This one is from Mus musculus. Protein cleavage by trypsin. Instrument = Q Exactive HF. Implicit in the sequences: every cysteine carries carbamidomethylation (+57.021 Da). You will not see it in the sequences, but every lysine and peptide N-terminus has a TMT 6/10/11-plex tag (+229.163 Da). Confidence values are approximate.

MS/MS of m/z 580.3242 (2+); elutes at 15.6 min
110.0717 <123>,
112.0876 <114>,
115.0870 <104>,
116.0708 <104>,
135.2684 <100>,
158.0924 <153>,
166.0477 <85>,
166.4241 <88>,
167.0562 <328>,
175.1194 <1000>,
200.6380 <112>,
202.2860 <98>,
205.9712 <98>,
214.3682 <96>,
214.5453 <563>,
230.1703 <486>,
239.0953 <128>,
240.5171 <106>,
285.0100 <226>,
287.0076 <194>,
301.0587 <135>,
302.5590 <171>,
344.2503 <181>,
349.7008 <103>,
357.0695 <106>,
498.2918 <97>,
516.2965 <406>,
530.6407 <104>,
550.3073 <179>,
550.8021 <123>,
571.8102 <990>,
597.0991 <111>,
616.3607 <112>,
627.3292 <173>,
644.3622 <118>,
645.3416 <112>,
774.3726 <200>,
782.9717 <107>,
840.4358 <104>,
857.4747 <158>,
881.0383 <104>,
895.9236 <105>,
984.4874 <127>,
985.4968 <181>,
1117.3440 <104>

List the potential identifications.
REEVNQR
Confidence in the match: 95%

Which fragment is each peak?
y1 +R at 175.12; y4 +VNQ at 516.30; y5 +E at 645.34; y6 +E at 774.37; b3 +REE at 644.36; b5 +VN at 857.47; y1-NH3 at 158.09; b2-NH3 at 498.29; b3-NH3 at 627.33; b5-NH3 at 840.44; a3 at 616.36; precursor-NH3^2+ at 571.81; imm. R-NH3 at 112.09; intact tag at 230.17